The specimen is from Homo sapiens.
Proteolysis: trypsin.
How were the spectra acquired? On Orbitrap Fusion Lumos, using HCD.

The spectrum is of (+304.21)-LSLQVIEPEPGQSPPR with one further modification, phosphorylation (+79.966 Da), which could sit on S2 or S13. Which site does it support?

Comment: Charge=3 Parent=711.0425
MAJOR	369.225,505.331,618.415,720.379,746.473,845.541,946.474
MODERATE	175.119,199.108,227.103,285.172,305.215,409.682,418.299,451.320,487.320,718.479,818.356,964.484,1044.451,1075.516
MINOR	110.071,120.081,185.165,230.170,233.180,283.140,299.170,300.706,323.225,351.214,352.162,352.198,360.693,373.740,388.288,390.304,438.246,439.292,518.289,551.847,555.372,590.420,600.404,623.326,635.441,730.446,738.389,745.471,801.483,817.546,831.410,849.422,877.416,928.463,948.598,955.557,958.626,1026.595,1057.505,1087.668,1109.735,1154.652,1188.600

(+304.21)-LSLQVIEPEPGQS(+79.97)PPR, modified at S13. S13 fits b2 at 505.331, b4 at 746.473 and b5 at 845.541; the alternative, S2, fails to.

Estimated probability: 99%
Identified fragments: 175.12 y1 +R, 369.23 y3 +PP, 818.36 y7, 409.68 y7++, 1044.45 y9 +PE, 418.30 b1 +(+304.21)-L, 505.33 b2 +S, 618.42 b3 +L, 746.47 b4 +Q, 845.54 b5 +V, 958.63 b6 +I, 1087.67 b7 +E, 351.21 y3-H2O, 352.20 y3-NH3, 438.25 y4-H3PO4, 623.33 y6-H3PO4, 720.38 y7-H3PO4, 360.69 y7-H3PO4++, 849.42 y8-H3PO4, 946.47 y9-H3PO4, 1075.52 y10-H3PO4, 1188.60 y11-H3PO4, 487.32 b2-H2O, 600.40 b3-H2O, 390.30 a1, 590.42 a3, 718.48 a4, 817.55 a5, 199.11 int(EP-CO), 227.10 int(EP), 283.14 int(PGQ), 305.22 cleaved tag